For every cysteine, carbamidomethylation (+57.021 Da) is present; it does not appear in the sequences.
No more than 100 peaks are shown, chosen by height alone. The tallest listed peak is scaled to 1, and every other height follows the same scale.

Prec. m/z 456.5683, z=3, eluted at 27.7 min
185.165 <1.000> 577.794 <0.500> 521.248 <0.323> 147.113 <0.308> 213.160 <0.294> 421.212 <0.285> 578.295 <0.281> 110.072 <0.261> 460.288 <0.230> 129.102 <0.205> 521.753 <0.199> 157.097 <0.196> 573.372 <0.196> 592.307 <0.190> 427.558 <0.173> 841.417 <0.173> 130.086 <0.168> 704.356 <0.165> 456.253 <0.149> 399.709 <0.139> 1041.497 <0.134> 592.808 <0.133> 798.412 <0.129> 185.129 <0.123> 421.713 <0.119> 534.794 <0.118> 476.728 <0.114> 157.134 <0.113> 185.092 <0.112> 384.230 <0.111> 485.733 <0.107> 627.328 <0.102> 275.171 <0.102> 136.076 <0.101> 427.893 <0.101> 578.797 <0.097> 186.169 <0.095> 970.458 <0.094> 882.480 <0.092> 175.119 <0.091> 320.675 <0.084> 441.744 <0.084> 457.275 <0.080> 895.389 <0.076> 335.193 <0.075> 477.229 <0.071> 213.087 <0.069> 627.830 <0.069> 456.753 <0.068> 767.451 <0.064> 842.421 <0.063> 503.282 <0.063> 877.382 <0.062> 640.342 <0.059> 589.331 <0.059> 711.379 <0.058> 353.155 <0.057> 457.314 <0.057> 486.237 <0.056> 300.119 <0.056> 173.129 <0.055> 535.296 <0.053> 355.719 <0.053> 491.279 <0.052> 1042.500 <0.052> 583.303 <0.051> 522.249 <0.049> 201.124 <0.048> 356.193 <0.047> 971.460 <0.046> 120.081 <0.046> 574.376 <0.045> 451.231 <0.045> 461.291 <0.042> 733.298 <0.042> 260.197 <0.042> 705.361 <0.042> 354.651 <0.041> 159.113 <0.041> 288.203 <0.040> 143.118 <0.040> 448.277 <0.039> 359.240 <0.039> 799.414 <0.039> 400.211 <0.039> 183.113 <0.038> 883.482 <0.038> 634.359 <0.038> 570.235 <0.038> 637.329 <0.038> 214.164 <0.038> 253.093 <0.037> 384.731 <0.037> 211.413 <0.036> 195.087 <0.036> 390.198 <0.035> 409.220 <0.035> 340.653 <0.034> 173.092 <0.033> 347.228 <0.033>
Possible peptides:
#1 SPDSVN[+0.9840]GHITLAR - 99%
Theoretical neutral mass: 1366.6841 Da; Error: -0.7 ppm; Bonds covered: 11 of 12; Protein's organism: Cupriavidus necator; Measured neutral mass: 1366.683 Da; Residues the ladder does not order: L11-A12
Labelled peaks:
mz,ion
110.072,immonium H
460.288,y4
157.097,a2
573.372,y5
592.307,y11(2+)
427.558,y12(3+)
592.808,y11(2+) 13C
534.794,y10(2+)
185.092,b2
384.230,y7(2+)
427.893,y12(3+) 13C
882.480,y8
175.119,y1
441.744,y8(2+)
767.451,y7
300.119,b3
535.296,y10(2+) 13C
355.719,y6(2+)
491.279,y9(2+)
583.303,y11-H2O(2+)
574.376,y5 13C
461.291,y4 13C
359.240,y3
883.482,y8 13C
384.731,y7(2+) 13C
409.220,int. GHIT

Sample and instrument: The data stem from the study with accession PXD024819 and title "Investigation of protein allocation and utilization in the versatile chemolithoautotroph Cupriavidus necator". The sample analysed here came from Cupriavidus necator H16. The study asks how the chemolithoautotroph Cupriavidus necator H16 allocates its proteome across growth conditions. Cells were grown in chemostats limited by fructose, formate, succinate or ammonium, with the dilution (growth) rate raised stepwise from 0.05 to 0.25 per hour. Steady-state proteomes were quantified label-free and used to constrain a resource balance analysis model. Sample details: strain: H16 (DSM 428); genome: GCA_000009285.2; material: whole cells; setting: chemostat steady state; medium: minimal medium, ammonium limitation (fructose carbon source); dilution rate: 0.25 per hour. Digestion: trypsin. MS2 spectra: HCD, acquired on Q Exactive HF.